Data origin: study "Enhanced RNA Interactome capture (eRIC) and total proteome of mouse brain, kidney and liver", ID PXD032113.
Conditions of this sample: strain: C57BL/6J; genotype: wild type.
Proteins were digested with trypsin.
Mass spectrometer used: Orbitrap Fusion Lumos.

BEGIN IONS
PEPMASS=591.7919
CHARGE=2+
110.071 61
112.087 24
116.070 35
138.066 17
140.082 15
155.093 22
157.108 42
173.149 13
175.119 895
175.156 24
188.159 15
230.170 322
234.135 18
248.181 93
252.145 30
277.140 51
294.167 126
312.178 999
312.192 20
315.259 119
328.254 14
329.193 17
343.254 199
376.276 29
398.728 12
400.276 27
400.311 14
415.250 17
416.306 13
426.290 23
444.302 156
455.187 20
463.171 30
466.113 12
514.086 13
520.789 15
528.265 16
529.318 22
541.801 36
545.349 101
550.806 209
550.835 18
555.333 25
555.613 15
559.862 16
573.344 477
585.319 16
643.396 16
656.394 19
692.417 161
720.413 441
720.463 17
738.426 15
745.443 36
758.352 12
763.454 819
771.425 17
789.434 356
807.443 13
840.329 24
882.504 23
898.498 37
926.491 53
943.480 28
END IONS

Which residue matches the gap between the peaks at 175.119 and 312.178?
The gap amounts to 137.059; the matching residue is histidine (H) at residue mass 137.059.

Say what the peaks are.
y1 +R (175.119); y2 +H (312.178); y3 +C[+47.9847] (463.171); y6 +TEF (840.329); b1 +[+229.1629]-I (343.254); b2 +T (444.302); b3 +E (573.344); b4 +F (720.413); y1-H2O (157.108); y2-H2O (294.167); b2-H2O (426.290); b3-H2O (555.333); a1 (315.259); a2 (416.306); a3 (545.349); a4 (692.417); Imm-H (110.071); Imm-R-NH3 (112.087); whole tag (230.170)

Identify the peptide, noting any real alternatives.
#1 [+229.1629]-ITEFC[+47.9847]HR [0.90]